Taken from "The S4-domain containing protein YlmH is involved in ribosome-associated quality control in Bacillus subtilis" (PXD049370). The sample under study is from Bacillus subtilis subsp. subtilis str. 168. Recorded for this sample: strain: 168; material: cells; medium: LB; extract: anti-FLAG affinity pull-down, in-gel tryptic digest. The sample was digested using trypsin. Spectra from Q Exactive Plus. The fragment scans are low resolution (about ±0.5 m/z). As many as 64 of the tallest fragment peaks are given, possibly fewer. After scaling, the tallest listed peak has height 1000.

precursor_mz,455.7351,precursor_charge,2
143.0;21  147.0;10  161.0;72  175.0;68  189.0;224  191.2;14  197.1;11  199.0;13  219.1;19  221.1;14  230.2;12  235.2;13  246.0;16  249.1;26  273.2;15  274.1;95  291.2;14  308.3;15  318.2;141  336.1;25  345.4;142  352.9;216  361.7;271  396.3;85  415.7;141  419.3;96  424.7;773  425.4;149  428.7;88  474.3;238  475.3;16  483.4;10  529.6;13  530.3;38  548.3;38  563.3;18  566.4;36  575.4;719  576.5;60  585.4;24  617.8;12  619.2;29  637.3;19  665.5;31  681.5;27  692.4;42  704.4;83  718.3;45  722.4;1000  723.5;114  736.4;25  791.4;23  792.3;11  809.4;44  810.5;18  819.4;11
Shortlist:
1. TSFTEAVR, 99%
PTMs: none; Calculated monoisotopic mass: 909.4556 Da; Share of listed intensity explained: 71%; Bond coverage: 7 of 7; Protein match: Uncharacterized protein YxkF (yxkF, P94359); Protein positions: 105-112; Protein's organism: Bacillus subtilis; Neutral mass: 909.456 Da; Stretches of unproven order: none
Peak annotations: 161.0 (a2), 175.0 (y1), 189.0 (b2), 274.1 (y2), 318.2 (b3-H2O), 336.1 (b3), 345.4 (y3), 352.9 (y6-H2O²⁺), 361.7 (y6²⁺), 396.3 (y7-H2O²⁺), 419.3 (b4-H2O), 474.3 (y4), 475.3 (y4 M+1), 548.3 (b5-H2O), 566.4 (b5), 575.4 (y5), 576.5 (y5 M+1), 619.2 (b6-H2O), 704.4 (y6-H2O), 718.3 (b7-H2O), 722.4 (y6), 723.5 (y6 M+1), 736.4 (b7), 791.4 (y7-H2O), 809.4 (y7), 810.5 (y7 M+1)